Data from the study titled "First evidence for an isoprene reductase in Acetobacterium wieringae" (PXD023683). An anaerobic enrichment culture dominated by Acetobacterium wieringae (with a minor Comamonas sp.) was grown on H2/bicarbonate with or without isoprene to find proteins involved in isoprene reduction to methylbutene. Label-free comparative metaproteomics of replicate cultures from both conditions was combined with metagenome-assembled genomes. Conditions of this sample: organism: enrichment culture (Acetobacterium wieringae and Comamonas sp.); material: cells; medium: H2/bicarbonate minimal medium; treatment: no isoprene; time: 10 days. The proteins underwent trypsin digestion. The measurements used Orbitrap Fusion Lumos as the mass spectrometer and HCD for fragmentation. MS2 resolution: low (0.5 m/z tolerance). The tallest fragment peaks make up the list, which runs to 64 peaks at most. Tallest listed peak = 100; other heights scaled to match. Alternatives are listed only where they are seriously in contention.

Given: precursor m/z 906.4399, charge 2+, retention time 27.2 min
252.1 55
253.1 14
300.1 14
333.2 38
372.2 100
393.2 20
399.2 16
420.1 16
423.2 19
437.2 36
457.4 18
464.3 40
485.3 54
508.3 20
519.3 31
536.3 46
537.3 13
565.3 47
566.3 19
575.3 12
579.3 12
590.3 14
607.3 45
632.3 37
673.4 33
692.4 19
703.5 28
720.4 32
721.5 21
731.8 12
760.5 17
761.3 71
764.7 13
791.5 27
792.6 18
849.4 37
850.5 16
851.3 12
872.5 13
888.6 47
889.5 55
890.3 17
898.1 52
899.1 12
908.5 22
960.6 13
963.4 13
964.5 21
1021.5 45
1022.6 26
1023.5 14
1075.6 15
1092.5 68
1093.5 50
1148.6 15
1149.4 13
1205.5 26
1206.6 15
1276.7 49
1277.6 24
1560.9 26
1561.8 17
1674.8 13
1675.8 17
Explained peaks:
ion	m/z
b2	252.1
y3	333.2
b4-17	420.1
b4	437.2
y4	464.3
a5	508.3
b5-17	519.3
b5	536.3
b5 iso1	537.3
y5	565.3
y5 iso1	566.3
a6	579.3
b6-17	590.3
b6	607.3
a7	692.4
b7-17	703.5
b7	720.4
b8	791.5
y8	849.4
y8 iso1	850.5
b10	963.4
y9	964.5
y10	1021.5
y10 iso1	1022.6
y11-17	1075.6
y11	1092.5
y11 iso1	1093.5
b12	1148.6
y12	1205.5
y12 iso1	1206.6
y13	1276.7
y13 iso1	1277.6
y16	1560.9
y16 iso1	1561.8
y17	1674.8
Proposed sequence: HNGQVAIAGDGQVTMGEK
ID confidence: confident
Chemical formula: C74H122N24O27S | Precursor mass error: +1.1 ppm | Matched intensity: 57% | Bond coverage: 13 of 17 | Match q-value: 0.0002 | Measured neutral mass: 1810.865 Da | Order not shown by the fragments: G3-Q4, G11-Q12, G16-K18